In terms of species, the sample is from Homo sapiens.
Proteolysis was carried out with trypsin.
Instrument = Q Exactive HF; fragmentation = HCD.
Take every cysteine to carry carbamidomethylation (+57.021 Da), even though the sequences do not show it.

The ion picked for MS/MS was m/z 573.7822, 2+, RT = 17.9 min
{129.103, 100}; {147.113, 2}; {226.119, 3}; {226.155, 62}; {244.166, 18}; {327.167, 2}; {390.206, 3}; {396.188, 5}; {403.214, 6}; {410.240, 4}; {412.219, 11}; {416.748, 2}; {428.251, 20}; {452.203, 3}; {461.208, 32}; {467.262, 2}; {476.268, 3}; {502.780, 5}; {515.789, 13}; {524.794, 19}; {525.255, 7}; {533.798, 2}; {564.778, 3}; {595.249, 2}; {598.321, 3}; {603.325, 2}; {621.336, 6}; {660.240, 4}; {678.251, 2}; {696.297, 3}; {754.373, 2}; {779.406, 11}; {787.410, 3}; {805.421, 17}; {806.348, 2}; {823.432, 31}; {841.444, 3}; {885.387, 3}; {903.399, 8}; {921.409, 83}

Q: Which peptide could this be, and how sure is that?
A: PKPQTS[+79.9663]PSPK - 98%

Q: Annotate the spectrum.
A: y1+ = 147.113, y2+ = 244.166, y4+ = 428.251, y5+ = 595.249, y6+ = 696.297, y8+ = 921.409, y8++ = 461.208, y9++ = 525.255, b2+ = 226.155, b8+ = 903.399, b8++ = 452.203, y1-H2O+ = 129.103, y4-H2O+ = 410.240, y6-H3PO4+ = 598.321, y7-H2O+ = 806.348, y8-H3PO4+ = 823.432, y8-H3PO4++ = 412.219, y9-H3PO4++ = 476.268, b6-H3PO4+ = 621.336, b8-H3PO4+ = 805.421, b8-H2O+ = 885.387, b8-H3PO4++ = 403.214, p-H3PO4++ = 524.794, p-H2O++ = 564.778, int PQ = 226.119, int PQT = 327.167, int PQTS[+79.9663]PS = 678.251

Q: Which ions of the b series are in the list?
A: b2 and b8.

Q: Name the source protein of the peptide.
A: Adenylyl cyclase-associated protein 1 (CAP1, Q01518), residues 303 to 312.

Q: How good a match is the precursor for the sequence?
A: theoretical_mz=573.7814; error=+1.4 ppm.

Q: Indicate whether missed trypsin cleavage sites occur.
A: No, none.